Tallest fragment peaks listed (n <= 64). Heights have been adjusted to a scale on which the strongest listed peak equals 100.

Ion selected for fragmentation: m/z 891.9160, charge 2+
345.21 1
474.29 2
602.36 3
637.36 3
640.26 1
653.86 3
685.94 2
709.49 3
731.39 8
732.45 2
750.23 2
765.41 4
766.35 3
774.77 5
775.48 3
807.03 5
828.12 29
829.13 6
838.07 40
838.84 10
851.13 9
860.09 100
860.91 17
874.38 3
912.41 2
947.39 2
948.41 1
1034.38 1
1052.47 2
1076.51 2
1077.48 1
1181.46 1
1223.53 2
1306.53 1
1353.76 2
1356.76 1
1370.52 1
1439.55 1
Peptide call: GLLEM[Oxidation]M[Oxidation]ETDEKEGLR
Posterior probability: 99%
Modifications: oxidation on M5 and oxidation on M6
Formula: C72H123N19O29S2
Calculated mass: 1781.8176 Da
Matched intensity: 12%
Cleavages seen: 8 of 14
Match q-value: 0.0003
Taxon: Homo sapiens
Assignments: 345.21: y3, 474.29: y4, 602.36: y5, 685.94: y11^2, 731.39: y6, 732.45: y6 iso1, 750.23: y12^2, 807.03: y13^2, 947.39: y8, 948.41: y8 iso1, 1034.38: b9-H2O, 1052.47: b9, 1181.46: b10

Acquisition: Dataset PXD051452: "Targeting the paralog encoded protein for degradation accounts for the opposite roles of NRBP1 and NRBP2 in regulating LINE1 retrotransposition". The analysed material came from Homo sapiens. Sample conditions: strain: MCF-7; material: cells; extract: immunoprecipitate, in-gel trypsin digest. Digestion of the proteins employed trypsin. MS2 resolution: low (0.5 m/z tolerance).